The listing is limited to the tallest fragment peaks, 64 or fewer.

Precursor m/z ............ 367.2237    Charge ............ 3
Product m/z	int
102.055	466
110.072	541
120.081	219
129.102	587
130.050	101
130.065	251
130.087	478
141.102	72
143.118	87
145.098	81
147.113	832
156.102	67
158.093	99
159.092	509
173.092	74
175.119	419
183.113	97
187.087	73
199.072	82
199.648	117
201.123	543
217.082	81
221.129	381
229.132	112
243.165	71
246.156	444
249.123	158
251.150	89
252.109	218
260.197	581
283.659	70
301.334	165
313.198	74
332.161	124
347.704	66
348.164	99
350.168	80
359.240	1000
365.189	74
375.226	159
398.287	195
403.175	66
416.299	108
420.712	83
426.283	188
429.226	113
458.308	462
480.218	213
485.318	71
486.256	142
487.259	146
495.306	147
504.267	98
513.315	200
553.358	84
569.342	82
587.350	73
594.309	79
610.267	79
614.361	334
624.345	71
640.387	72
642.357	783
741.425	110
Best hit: VRGISEVLAR - near certain
Mods: none
Formula: C47H86N16O14
Explained intensity: 40%
Cleavages seen: 7 of 9
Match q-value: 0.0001
Protein match: Mitofusin-2 (Mfn2, Q80U63)
Taxon: Mus musculus
Residues the ladder does not order: V1-G3
Peak assignments: imm(E) (102.055), b2-NH3^2 (120.081), y1-NH3 (158.093), y1 (175.119), y2-NH3 (229.132), y2 (246.156), b3 (313.198), y3 (359.240), a4 (398.287), b4 (426.283), y4 (458.308), a5 (485.318), b5-H2O (495.306), b5 (513.315), y5-H2O (569.342), y5 (587.350), a6 (614.361), b6-H2O (624.345), b6 (642.357), b7 (741.425)
Apparently also in the isolation window: TFTAWCNSHLRK (4+), giving y1 (147.113), b2 (249.123), b3 (350.168), y3 (416.299), y4 (553.358), y5 (640.387)

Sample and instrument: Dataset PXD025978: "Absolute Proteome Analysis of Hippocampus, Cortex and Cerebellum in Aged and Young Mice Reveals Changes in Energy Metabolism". Organism(s): Mus musculus. Sample conditions: strain: C57BL/10J; extract: SDS lysate, MED FASP LysC and trypsin digest. The protease here was trypsin. Which instrument and fragmentation? Q Exactive HF and HCD.